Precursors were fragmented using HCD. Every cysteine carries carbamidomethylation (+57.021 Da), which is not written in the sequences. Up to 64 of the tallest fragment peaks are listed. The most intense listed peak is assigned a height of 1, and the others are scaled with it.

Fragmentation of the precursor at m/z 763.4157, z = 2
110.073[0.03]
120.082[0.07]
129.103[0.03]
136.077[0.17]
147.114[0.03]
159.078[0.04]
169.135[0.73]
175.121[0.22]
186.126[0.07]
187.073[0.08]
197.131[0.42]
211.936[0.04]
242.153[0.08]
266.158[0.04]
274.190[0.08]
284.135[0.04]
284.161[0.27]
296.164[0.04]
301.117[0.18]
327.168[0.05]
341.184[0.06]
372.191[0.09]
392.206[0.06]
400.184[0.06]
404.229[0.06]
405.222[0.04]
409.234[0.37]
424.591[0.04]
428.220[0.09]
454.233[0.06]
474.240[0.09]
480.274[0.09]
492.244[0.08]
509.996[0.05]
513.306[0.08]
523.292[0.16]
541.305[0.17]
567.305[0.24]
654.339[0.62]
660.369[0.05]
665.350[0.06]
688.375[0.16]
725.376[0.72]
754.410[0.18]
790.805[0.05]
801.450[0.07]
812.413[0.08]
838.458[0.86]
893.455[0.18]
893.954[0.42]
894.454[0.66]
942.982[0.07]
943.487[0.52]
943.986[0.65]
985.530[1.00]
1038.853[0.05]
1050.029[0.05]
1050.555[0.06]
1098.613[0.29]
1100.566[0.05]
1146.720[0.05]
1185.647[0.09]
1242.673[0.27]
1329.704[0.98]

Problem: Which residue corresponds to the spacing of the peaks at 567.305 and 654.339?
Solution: The difference is 87.034, which corresponds to serine (S), residue mass 87.032.

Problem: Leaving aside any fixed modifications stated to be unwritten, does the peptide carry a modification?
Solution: No, nothing to report.

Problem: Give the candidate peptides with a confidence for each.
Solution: PVSGSLFLASSAPHR, 99%

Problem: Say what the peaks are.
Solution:
175.121	y1+
409.234	y3+
480.274	y4+
567.305	y5+
654.339	y6+
725.376	y7+
838.458	y8+
985.530	y9+
1098.613	y10+
1185.647	y11+
1242.673	y12+
1329.704	y13+
665.350	y13++
197.131	b2+
284.161	b3+
341.184	b4+
428.220	b5+
541.305	b6+
688.375	b7+
801.450	b8+
392.206	y3-NH3+
523.292	b6-H2O+
169.135	a2+
513.306	a6+
754.410	p-H2O++
159.078	int(AS)
110.073	imm(H)
120.082	imm(F)